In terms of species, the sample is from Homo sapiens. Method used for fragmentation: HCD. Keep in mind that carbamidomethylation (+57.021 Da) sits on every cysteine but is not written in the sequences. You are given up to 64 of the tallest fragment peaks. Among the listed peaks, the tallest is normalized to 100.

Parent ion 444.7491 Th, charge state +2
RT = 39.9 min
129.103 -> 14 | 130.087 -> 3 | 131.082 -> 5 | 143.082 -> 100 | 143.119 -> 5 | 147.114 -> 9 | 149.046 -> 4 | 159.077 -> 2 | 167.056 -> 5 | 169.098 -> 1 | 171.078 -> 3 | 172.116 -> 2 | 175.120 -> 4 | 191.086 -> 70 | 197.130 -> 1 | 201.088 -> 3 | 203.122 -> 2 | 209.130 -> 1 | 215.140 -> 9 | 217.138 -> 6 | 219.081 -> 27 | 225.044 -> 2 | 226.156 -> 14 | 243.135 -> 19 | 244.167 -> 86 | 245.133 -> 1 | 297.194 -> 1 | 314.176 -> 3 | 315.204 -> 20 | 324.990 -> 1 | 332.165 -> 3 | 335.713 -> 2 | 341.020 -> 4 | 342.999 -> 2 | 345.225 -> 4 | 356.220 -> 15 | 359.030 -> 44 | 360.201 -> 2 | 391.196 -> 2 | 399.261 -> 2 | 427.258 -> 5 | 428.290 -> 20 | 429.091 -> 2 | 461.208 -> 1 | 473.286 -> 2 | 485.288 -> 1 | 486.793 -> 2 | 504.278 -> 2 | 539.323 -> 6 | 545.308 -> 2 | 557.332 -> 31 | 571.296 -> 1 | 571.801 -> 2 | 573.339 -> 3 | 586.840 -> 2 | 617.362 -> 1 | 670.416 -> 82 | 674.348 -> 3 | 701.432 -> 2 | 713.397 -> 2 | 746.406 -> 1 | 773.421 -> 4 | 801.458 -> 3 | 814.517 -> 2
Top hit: SMLELAPK
P(correct): 99%
Calculated mass: 887.4786 Da
From protein: Cingulin (CGN, Q9P2M7)
Residues: 155-162
Species: Homo sapiens
Order taken from the database: none
Fragment annotation: 129.103 [y1-H2O+], 130.087 [y1-NH3+], 147.114 [y1+], 169.098 [int AP], 191.086 [a2+], 215.140 [int LE-CO], 217.138 [int ML-CO], 219.081 [b2+], 226.156 [y2-H2O+], 243.135 [int LE], 244.167 [y2+], 245.133 [int ML], 297.194 [y3-H2O+], 315.204 [y3+], 332.165 [b3+], 335.713 [y6++], 356.220 [int LEL], 427.258 [int LELA], 428.290 [y4+], 461.208 [b4+], 539.323 [y5-H2O+], 557.332 [y5+], 670.416 [y6+], 801.458 [y7+]